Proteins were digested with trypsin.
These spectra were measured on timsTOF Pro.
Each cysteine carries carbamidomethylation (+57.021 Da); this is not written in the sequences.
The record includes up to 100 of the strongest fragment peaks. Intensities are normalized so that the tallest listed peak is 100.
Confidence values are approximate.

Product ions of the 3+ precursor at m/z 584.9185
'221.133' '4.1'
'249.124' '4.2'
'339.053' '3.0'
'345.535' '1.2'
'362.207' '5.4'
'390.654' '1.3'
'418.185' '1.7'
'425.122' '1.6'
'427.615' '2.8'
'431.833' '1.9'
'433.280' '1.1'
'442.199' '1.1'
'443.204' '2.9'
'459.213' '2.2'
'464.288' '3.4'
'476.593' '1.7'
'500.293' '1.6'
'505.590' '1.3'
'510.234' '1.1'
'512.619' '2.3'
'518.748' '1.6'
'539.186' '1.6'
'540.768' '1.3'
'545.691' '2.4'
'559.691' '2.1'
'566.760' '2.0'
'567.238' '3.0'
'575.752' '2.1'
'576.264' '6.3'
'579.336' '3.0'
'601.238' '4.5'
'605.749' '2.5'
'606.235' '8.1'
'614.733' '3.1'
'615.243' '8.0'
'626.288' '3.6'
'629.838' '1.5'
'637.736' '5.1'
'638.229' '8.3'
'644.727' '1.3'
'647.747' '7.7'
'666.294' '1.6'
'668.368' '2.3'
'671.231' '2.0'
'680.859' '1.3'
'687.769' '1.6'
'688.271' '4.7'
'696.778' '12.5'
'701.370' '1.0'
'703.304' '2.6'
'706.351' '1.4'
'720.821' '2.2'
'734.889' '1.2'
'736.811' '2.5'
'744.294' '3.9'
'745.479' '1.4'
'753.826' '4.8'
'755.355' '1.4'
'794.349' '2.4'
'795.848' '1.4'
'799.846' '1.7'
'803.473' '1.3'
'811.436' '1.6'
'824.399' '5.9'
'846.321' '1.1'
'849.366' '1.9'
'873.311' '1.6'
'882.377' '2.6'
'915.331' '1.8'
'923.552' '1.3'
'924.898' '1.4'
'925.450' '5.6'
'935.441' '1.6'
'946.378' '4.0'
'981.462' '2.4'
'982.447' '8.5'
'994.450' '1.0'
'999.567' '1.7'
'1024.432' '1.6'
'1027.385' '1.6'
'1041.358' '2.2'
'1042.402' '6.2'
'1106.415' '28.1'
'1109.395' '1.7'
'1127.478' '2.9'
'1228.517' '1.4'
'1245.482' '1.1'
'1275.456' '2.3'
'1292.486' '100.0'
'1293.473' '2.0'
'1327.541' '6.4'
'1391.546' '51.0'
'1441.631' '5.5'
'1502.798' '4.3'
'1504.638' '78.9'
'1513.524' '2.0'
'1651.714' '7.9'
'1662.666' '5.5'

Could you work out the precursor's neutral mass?
By the relation M = (m/z − 1.00728) × 3, M is 1751.734 Da.

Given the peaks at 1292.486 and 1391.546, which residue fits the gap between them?
Gap of 99.060 observed, consistent with residue mass 99.068 for valine (V).

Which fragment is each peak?
m/z 1292.486: y9+
m/z 1504.638: y11+
m/z 1391.546: y10+
m/z 1106.415: y8+
m/z 638.229: y9-NH3++
m/z 1651.714: y12+
m/z 1042.402: y8-CH4SO+
m/z 362.207: b3+
m/z 637.736: y9-H2O++
m/z 249.124: b2+
m/z 946.378: y7+
m/z 744.294: y11-NH3++
m/z 882.377: y7-CH4SO+
m/z 1275.456: y9-NH3+
m/z 459.213: y3+
m/z 687.769: y10-NH3++

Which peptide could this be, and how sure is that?
TFLVWCNEEDHM(+15.99)R
Reliability: very strong

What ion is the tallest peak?
The peak at m/z 1292.486 belongs to y9+, i.e. the last 9 residues (WCNEEDHMR), charge 1+.

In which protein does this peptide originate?
Creatine kinase (L914_07315, W2LBS9), residues 266 to 278 (shared; other genes: 1).

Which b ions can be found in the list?
b2 and b3.

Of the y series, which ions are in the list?
y3, y7, y8, y9, y10, y11 and y12.